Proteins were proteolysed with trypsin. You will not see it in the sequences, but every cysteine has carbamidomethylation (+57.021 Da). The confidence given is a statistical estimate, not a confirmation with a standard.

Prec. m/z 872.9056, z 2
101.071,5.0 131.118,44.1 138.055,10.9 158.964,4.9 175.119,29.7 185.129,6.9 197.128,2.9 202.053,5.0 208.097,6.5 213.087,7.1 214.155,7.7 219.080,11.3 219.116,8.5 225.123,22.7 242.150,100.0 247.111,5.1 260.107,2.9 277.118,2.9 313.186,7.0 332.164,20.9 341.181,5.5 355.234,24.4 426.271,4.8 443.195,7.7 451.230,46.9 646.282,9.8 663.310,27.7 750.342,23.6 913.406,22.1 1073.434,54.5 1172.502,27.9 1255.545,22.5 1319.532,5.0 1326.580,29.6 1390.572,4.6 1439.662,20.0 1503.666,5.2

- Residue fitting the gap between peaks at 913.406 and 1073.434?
  The distance between the peaks is 160.028, which fits the residue mass of cysteine (C) with carbamidomethylation, 160.031.

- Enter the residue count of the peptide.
  Number of residues: 14.

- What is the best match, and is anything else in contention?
  1) LQLAM[+15.9949]VCYSPDFER [confident, 99%]

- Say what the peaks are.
  242.150 [b2], 1073.434 [y8], 451.230 [y3], 175.119 [y1], 1326.580 [y11-CH4SO], 1172.502 [y9], 663.310 [y5], 355.234 [b3], 750.342 [y6], 225.123 [b2-NH3], 1255.545 [y10-CH4SO], 913.406 [y7], 332.164 [internal LAM[+15.9949]], 1439.662 [y12-CH4SO], 219.080 [internal AM[+15.9949]], 646.282 [y5-NH3], 219.116 [internal M[+15.9949]V-CO], 214.155 [a2], 213.087 [internal PD], 313.186 [internal QLA], 185.129 [internal LA], 1503.666 [y12], 247.111 [internal M[+15.9949]V], 1319.532 [y10], 101.071 [Imm-Q], 426.271 [b4], 1390.572 [y11], 260.107 [internal VC], 277.118 [internal FE]

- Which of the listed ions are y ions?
  y1, y3, y5, y6, y7, y8, y9, y10, y11 and y12.

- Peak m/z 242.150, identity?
  m/z: 242.150 | Ion: b2 | Description: the first 2 residues (LQ), charge 1+